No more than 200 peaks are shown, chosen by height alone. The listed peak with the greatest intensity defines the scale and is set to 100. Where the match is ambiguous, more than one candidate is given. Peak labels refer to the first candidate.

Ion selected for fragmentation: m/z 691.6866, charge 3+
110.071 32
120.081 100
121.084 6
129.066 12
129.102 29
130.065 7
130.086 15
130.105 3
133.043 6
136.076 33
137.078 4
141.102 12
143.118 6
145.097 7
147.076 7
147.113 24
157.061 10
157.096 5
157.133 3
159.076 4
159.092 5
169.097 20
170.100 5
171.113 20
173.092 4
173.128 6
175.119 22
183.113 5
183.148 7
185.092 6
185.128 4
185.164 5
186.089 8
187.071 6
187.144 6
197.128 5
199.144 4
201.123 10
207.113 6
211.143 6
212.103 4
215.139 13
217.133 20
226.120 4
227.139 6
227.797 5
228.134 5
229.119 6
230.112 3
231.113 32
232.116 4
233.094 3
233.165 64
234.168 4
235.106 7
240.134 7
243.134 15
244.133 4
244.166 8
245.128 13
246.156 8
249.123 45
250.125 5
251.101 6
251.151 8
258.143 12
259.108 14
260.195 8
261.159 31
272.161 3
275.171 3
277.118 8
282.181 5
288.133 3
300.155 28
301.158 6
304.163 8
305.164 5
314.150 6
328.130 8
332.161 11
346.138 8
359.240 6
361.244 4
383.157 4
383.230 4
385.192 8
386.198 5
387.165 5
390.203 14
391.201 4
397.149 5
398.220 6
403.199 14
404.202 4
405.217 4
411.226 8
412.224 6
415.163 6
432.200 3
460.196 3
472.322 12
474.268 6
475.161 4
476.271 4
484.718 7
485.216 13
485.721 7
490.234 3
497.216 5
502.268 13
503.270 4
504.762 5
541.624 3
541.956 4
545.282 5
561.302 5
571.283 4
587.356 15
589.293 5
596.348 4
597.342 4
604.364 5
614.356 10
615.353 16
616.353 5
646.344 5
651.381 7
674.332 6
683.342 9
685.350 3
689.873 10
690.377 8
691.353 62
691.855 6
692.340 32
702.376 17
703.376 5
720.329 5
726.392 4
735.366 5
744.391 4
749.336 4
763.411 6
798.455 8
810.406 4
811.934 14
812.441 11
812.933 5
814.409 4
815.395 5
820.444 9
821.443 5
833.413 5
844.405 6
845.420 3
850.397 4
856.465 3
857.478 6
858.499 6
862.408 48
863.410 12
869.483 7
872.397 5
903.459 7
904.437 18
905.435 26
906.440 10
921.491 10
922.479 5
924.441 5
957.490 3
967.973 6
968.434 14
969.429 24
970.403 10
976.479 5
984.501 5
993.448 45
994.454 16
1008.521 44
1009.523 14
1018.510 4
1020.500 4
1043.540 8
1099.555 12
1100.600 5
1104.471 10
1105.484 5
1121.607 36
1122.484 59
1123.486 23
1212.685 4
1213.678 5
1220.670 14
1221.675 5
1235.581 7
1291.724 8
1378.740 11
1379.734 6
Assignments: [(147.11, "y1 +K"), (260.20, "y2 +I"), (361.24, "y3 +T"), (476.27, "y4 +D"), (604.36, "y5 +K"), (820.44, "y7 +SE"), (921.49, "y8 +T"), (1008.52, "y9 +S"), (504.76, "y9++"), (1121.61, "y10 +I"), (561.30, "y10++"), (1220.67, "y11 +V"), (1291.72, "y12 +A"), (1378.74, "y13 +S"), (689.87, "y13++"), (763.41, "y14++ +F"), (811.93, "y15++ +P"), (277.12, "b2 +EF"), (129.10, "y1-H2O"), (130.09, "y1-NH3"), (259.11, "b2-H2O"), (346.14, "b3-H2O"), (1235.58, "b12-H2O"), (249.12, "a2"), (240.13, "int SAV-H2O"), (258.14, "int SAV"), (314.15, "int SPF-H2O"), (332.16, "int SPF"), (403.20, "int PFSA"), (502.27, "int PFSAV"), (615.35, "int PFSAVI"), (120.08, "Imm-F"), (121.08, "Imm-F M+1"), (130.11, "y1-H2O M+1"), (250.13, "a2 M+1"), (404.20, "int PFSA M+1"), (503.27, "int PFSAV M+1"), (616.35, "int PFSAVI M+1"), (690.38, "y13++ M+1"), (812.44, "y15++ M+1"), (821.44, "y7 M+1"), (1009.52, "y9 M+1"), (1221.68, "y11 M+1"), (1379.73, "y13 M+1")]
Peptide matches:
#1 EFSSPFSAVISTSEKDTIK, 99%
Calculated monoisotopic mass: 2072.0314 Da
Error: +3.2 ppm
Bond coverage: 15 of 18
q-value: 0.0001
From protein: Inositol polyphosphate 1-phosphatase (Inpp1, P49442)
Residues: 252-270
Precursor neutral mass: 2072.038 Da
Order not shown by the fragments: E1-F2, S13-E14
Likely also present: FLEMC[+57.0215]DDLLAR/2 at m/z 691.83, with y1 175.12, y2 246.16, b2 261.16, y3 359.24, b3 390.20, y4 472.32, y6 702.38, y7 862.41, y8 993.45

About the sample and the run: The sample material stems from Mus musculus. Digested with trypsin. Fragmentation by HCD; spectra measured on Orbitrap Exploris 480.